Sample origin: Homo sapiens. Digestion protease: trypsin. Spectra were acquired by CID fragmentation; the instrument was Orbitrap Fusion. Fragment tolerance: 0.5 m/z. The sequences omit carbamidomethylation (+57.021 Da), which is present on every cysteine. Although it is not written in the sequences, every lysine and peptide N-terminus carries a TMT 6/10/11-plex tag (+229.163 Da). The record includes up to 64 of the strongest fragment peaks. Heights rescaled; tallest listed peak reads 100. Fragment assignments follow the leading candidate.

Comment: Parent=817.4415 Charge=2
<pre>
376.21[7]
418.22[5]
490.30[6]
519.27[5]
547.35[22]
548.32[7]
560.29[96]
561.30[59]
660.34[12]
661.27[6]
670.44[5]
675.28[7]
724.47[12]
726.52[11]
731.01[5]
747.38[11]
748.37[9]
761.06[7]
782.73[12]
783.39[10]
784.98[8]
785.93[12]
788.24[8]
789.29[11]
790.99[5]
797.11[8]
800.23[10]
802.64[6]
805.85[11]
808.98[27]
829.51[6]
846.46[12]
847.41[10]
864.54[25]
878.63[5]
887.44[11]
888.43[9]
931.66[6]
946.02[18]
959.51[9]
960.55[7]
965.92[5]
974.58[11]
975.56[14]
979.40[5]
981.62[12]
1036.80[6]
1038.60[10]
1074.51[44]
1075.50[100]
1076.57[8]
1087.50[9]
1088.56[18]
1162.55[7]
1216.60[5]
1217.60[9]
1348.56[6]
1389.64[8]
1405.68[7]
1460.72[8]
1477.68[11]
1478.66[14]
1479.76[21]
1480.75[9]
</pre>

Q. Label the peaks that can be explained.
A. 418.22 -> b2+ | 519.27 -> a3+ | 547.35 -> b3+ | 548.32 -> b3+ iso1 | 560.29 -> y5+ | 660.34 -> b4+ | 661.27 -> b4+ iso1 | 675.28 -> y6+ | 747.38 -> b5+ | 846.46 -> b6+ | 887.44 -> y8+ | 959.51 -> b7+ | 974.58 -> y9+ | 1074.51 -> b8+ | 1087.50 -> y10+ | 1216.60 -> y11+

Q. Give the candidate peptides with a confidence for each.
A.
#1 GMELSVLDSLNAR - 99%

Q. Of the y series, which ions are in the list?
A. y5, y6, y8, y9, y10 and y11.

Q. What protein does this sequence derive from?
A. AP-3 complex subunit delta-1 (AP3D1, O14617), residues 963 to 975.